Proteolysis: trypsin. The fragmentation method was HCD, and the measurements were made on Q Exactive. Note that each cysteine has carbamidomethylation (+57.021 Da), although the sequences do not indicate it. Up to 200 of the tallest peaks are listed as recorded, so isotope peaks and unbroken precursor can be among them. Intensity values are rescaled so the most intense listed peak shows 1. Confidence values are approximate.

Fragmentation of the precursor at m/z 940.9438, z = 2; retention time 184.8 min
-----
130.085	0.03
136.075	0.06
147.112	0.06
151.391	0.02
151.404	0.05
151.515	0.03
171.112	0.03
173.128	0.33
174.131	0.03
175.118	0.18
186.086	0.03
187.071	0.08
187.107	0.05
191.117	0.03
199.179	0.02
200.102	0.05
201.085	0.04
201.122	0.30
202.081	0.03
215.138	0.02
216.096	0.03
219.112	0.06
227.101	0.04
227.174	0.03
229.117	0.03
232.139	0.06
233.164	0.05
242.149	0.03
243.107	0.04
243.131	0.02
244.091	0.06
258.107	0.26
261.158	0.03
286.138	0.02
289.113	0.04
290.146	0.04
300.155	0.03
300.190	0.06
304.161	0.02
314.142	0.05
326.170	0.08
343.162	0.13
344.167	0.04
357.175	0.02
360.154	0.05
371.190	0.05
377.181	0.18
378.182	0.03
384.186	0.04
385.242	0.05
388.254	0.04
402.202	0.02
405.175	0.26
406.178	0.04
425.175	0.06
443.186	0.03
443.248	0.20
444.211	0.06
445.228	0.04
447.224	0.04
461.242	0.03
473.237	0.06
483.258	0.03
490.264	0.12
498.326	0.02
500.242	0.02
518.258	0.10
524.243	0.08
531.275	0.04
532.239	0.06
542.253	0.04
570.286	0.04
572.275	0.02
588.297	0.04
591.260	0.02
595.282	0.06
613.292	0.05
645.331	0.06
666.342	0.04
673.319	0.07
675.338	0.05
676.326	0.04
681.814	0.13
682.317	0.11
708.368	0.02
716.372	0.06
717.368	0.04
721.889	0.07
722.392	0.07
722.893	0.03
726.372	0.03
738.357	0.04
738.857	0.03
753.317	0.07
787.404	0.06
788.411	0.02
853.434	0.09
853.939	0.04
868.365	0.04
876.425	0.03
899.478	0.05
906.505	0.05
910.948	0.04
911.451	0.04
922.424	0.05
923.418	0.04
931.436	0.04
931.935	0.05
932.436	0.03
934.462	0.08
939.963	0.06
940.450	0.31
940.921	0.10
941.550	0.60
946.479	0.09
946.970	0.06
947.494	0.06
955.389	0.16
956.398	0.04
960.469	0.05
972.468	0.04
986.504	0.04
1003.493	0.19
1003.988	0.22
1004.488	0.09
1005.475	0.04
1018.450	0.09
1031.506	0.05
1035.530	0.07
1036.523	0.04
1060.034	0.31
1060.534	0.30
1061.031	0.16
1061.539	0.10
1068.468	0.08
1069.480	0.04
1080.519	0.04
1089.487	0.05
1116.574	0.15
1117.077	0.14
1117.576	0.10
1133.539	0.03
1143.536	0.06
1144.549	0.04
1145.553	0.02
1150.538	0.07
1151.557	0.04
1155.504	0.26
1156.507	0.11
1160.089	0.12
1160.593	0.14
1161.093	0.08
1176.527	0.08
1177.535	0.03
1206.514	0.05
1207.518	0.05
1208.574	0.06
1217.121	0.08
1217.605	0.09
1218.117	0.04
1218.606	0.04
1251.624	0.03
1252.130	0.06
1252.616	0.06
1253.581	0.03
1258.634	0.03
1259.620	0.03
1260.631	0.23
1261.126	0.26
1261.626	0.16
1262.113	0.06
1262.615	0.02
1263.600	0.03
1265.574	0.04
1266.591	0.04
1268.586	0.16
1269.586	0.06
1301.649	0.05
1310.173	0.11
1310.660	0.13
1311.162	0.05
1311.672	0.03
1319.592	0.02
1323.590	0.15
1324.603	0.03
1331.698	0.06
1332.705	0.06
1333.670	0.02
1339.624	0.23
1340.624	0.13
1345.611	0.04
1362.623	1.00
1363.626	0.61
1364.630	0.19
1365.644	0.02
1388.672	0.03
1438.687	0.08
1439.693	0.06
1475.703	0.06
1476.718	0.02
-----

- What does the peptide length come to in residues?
  It has 18 residues.

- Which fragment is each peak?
  - y1, 175.118
- b2, 201.085
- b3, 258.107
- y2, 290.146
- b5-18, 425.175
- b5, 443.186
- b6-18, 524.243
- b6, 542.253
- b7-18, 595.282
- b7, 613.292
- b8-18, 708.368
- b8, 726.372
- y7, 868.365
- y17^2, 876.425
- p-18^2, 931.935
- p-18^2 iso1, 932.436
- y8, 955.389
- y8 iso1, 956.398
- y9, 1068.468
- y9 iso1, 1069.480
- y10, 1155.504
- y10 iso1, 1156.507
- y11, 1268.586
- y11 iso1, 1269.586
- y12, 1339.624
- y12 iso1, 1340.624
- y13, 1438.687
- y13 iso1, 1439.693

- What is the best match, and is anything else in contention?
  EAGGQVALSLSDGFCVDR
Match confidence: almost certain
Other contenders: none in contention

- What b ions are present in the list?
  b2, b3, b5, b6, b7 and b8.

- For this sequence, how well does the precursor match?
  Calculated m/z: 940.9440; error: -0.2 ppm.

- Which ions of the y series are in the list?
  y1, y2, y7, y8, y9, y10, y11, y12, y13 and y17.

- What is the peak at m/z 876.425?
  Peak at m/z 876.425, assigned y17^2: the last 17 residues (AGGQVALSLSDGFCVDR), charge 2+.